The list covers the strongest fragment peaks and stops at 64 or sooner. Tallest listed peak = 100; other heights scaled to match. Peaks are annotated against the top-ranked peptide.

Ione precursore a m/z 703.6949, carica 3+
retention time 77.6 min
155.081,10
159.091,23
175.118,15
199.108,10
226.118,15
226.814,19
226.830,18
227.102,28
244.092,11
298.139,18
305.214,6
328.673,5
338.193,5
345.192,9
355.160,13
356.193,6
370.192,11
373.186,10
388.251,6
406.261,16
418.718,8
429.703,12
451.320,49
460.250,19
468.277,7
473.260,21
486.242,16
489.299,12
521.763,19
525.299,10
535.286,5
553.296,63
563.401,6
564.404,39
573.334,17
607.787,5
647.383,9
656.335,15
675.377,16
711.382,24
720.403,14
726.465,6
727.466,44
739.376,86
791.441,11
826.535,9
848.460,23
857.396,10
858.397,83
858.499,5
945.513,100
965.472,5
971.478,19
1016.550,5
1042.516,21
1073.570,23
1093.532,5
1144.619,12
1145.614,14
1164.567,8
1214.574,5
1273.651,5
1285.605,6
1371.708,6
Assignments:
* 175.118 = y1 +R
* 460.250 = y4 +AVD
* 573.334 = y5 +I
* 720.403 = y6 +F
* 791.441 = y7 +A
* 848.460 = y8 +G
* 945.513 = y9 +P
* 473.260 = y9²⁺
* 1016.550 = y10 +A
* 1073.570 = y11 +G
* 1144.619 = y12 +A
* 1273.651 = y13 +E
* 406.261 = b1 +(+304.21)-T
* 553.296 = b2 +M(+15.99)
* 739.376 = b3 +W
* 965.472 = b5 +PE
* 1093.532 = b7 +AG
* 1164.567 = b8 +A
* 489.299 = b2-CH4SO
* 535.286 = b2-H2O
* 675.377 = b3-CH4SO
* 525.299 = a2
* 711.382 = a3
* 155.081 = int PG
* 199.108 = int PE-CO
* 226.118 = int GAP
* 227.102 = int PE
* 298.139 = int PEA
* 355.160 = int PEAG
* 373.186 = int PGAF
* 159.091 = immonium W
* 305.214 = tag ion
* 1145.614 = y12 M+1
Putative peptide: (+304.21)-TM(+15.99)WPEAGAPGAFIAVDR
Confidence: 99%
Molecular formula: C89[13C]7H146N22[15N]2O27S
Theoretical neutral mass: 2108.0686 Da
Precursor error: -2.7 ppm
Share of listed intensity explained: 57%
Bond coverage: 14 of 16
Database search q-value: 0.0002
Protein match: EF-hand domain-containing protein (Bd2723, Q6MJP7)
Protein positions: 246-262
Protein's organism: Bdellovibrio bacteriovorus
Neutral mass: 2108.063 Da
Order taken from the database: A14-D16

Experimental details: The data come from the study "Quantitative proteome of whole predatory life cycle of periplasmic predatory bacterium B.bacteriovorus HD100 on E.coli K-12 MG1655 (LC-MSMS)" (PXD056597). The sample was sourced from Bdellovibrio bacteriovorus HD100. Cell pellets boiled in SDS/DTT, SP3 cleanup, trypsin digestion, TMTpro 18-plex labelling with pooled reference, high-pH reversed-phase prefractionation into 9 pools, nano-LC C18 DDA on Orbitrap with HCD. Conditions of this sample: strain: HD100 and K-12 MG1655; material: cell pellet; genotype: wild type; medium: Ca/HEPES buffer. Enzyme used for proteolysis: trypsin. Instrument | Orbitrap Fusion Lumos.